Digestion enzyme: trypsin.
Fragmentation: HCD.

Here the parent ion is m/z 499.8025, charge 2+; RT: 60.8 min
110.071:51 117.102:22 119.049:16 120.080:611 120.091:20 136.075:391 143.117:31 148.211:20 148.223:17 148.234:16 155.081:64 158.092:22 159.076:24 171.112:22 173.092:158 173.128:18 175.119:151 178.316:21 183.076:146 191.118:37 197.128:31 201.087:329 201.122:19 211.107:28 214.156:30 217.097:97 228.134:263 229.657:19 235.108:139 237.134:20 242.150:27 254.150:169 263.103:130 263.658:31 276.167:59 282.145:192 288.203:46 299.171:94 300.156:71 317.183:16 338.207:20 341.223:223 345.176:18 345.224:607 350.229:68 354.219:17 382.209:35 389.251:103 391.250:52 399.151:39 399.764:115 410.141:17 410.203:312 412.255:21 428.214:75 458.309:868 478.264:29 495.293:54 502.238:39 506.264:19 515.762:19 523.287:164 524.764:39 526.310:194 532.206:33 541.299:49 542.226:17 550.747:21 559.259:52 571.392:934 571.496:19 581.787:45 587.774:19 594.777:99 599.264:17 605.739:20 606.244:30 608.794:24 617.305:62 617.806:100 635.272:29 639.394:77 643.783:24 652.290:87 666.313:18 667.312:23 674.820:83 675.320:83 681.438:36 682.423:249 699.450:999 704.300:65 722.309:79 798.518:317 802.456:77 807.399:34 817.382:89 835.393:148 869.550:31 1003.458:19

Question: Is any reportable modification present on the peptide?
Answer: No modifications to list.

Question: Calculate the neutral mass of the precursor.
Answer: 997.590 Da, the result of (m/z minus 1.00728) times 2.

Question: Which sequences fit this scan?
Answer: EAVQILGLR (0.99)

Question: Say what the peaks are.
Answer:
ion	m/z
internal-AV-CO	143.12
y1-NH3	158.09
internal-AV	171.11
a2	173.09
y1	175.12
b2-H2O	183.08
b2	201.09
internal-QI-CO	214.16
internal-VQ	228.13
y4 2+	229.66
internal-QI	242.15
b3-H2O	282.15
y2	288.20
internal-AVQ	299.17
b3	300.16
y3	345.22
y6 2+	350.23
y7-NH3 2+	391.25
y7 2+	399.76
b4-H2O	410.20
internal-AVQI	412.26
b4	428.21
y4	458.31
b5-H2O	523.29
b5	541.30
y5	571.39
y6-NH3	682.42
y6	699.45
y7	798.52
y8	869.55

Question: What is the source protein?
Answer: Mitochondrial import inner membrane translocase subunit TIM14 (RHTO0S_03e01684g, A0A061ALJ9, Rhodotorula toruloides), residues 63 to 71; the same sequence is also encoded elsewhere (other genes: 3).